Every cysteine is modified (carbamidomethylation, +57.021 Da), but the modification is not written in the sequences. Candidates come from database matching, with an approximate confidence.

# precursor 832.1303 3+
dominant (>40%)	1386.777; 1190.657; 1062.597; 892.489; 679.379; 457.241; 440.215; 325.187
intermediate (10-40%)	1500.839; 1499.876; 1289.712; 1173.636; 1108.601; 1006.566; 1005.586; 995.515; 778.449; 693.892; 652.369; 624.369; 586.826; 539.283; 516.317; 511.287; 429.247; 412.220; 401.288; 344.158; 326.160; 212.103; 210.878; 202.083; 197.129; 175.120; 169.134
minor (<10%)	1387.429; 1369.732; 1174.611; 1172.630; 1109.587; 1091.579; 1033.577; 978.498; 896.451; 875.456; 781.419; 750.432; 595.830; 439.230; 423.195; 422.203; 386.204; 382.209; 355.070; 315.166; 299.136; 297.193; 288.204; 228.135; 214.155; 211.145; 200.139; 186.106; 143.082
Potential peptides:
#1 AASNIPNIDVLPVQGINVYDILR	almost certain, 99%
Formula: C112H184N30O34
Matched intensity: 85%
Backbone bonds with an ion: 17 of 22
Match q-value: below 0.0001
Source protein: Large ribosomal subunit protein uL4 (rplD, Q57CQ9)
Protein positions: 165-187
Organism: Brucella abortus
Order not shown by the fragments: S3-N4, P6-I8, G15-I16
Matched peaks: b2 143.082 | int(PV-CO) 169.134 | y1 175.120 | int(PV) 197.129 | int(NI-CO) 200.139 | int(SN) 202.083 | int(IP) 211.145 | b3-H2O 212.103 | int(NI) 228.135 | y2 288.204 | int(SNI) 315.166 | int(NIP) 325.187 | b4 344.158 | int(PVQG) 382.209 | int(ASNI) 386.204 | y3 401.288 | int(SNIP) 412.220 | a5 429.247 | b5-H2O 439.230 | b5-NH3 440.215 | b5 457.241 | y4 516.317 | int(PNIDV) 539.283 | y10-H2O++ 586.826 | y10++ 595.830 | int(PNIDVL) 652.369 | y5 679.379 | y12++ 693.892 | y13++ 750.432 | y6 778.449 | b8 781.419 | y7-NH3 875.456 | y7 892.489 | b9 896.451 | b10-NH3 978.498 | b10 995.515 | y9 1062.597 | b11-NH3 1091.579 | b11 1108.601 | y10-NH3 1173.636 | y10 1190.657 | y11 1289.712 | y12 1386.777 | y13 1499.876

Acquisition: This sample is of Brucella abortus origin. Conditions of this sample: strain: 104-M; material: cells. Protease: trypsin. Measurements were performed with Q Exactive as the instrument.